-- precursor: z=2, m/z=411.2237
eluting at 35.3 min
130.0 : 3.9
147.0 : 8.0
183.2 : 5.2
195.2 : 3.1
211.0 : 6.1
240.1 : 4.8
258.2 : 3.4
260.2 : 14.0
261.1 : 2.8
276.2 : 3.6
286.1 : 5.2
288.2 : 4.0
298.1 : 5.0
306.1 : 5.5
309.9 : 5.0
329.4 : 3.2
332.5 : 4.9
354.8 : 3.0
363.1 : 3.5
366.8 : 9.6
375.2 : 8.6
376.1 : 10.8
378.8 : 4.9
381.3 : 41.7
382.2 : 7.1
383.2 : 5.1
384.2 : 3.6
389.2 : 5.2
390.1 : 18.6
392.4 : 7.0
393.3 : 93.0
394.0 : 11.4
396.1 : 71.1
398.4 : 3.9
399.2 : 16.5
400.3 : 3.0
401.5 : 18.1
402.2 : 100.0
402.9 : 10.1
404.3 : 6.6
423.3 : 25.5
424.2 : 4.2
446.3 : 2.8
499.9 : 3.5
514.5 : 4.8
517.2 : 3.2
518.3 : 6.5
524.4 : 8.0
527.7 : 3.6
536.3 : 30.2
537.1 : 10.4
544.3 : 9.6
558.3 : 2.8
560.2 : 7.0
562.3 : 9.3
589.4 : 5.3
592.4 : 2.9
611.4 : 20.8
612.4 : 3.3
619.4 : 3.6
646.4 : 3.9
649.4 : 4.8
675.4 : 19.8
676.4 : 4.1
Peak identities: 147.0 -> y1 +K; 276.2 -> y2 +E; 423.3 -> y3 +F; 536.3 -> y4 +L; 286.1 -> b3 +DAV; 399.2 -> b4 +L; 675.4 -> b6 +FE; 381.3 -> b4-18; 402.2 -> precursor-18^2; 382.2 -> b4-18 iso1; 400.3 -> b4 iso1; 424.2 -> y3 iso1; 537.1 -> y4 iso1; 676.4 -> b6 iso1
Peptide call: DAVLFEK (confidence 90%)
Modifications: none; Chemical formula: C38H60N8O12; Theoretical neutral mass: 820.4331 Da; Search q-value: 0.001; Species: Homo sapiens; Observed mass: 820.433 Da; Stretches of unproven order: D1-V3

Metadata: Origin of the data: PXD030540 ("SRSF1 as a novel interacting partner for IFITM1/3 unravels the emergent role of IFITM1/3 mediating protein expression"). Sampled organism(s): Homo sapiens. The sample: strain: SiHa; material: cell lysate streptavidin pull-down eluate; time: 48 h after transfection; extract: streptavidin affinity purification; silac mix: SBP-IFITM1 pull-down vs SBP-empty vector pull-down. The proteins underwent trypsin digestion. Instrument used: LTQ Orbitrap Elite. Fragmentation used: CID. Fragment masses are of low resolution, good to about 0.5 m/z.